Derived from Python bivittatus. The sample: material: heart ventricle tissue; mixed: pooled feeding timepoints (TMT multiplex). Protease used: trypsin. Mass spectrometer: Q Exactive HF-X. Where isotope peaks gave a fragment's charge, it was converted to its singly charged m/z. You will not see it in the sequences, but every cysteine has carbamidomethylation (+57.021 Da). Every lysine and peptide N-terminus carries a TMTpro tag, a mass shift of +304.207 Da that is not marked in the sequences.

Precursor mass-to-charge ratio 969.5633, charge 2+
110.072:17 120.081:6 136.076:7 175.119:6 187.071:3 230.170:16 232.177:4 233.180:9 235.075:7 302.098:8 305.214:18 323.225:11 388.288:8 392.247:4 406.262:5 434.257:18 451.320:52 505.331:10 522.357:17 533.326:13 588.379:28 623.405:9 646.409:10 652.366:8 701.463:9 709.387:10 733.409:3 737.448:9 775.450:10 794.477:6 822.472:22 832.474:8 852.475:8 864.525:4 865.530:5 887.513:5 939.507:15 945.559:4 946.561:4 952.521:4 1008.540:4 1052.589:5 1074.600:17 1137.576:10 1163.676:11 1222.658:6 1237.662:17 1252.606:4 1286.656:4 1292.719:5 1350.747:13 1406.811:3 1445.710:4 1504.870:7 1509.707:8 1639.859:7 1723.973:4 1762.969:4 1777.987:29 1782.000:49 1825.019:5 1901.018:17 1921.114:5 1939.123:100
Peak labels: {"y1 +K": 451.320, "y2 +H": 588.379, "y3 +L": 701.463, "y4 +Y": 864.525, "y7 +GLE": 1163.676, "y8 +E": 1292.719, "y10 +VL": 1504.870, "b1 +E": 434.257, "b2 +V": 533.326, "b3 +L": 646.409, "b4 +E": 775.450, "b5 +G": 832.474, "b6 +L": 945.559, "b7 +E": 1074.600, "b8 +Y": 1237.662, "b9 +L": 1350.747, "a1": 406.262, "a2": 505.331, "immonium H": 110.072, "immonium Y": 136.076, "tag ion": 305.214, "y4 M+1": 865.530, "b6 M+1": 946.561}
Proposed peptide: EVLEGLEYLHK 0.99
Chemical formula: C77[13C]14H146N16[15N]4O25 | Precursor error: +0.1 ppm | Intensity explained: 38% | Bonds covered: 10 of 10 | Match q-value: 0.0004 | Residues whose order the peaks leave open: none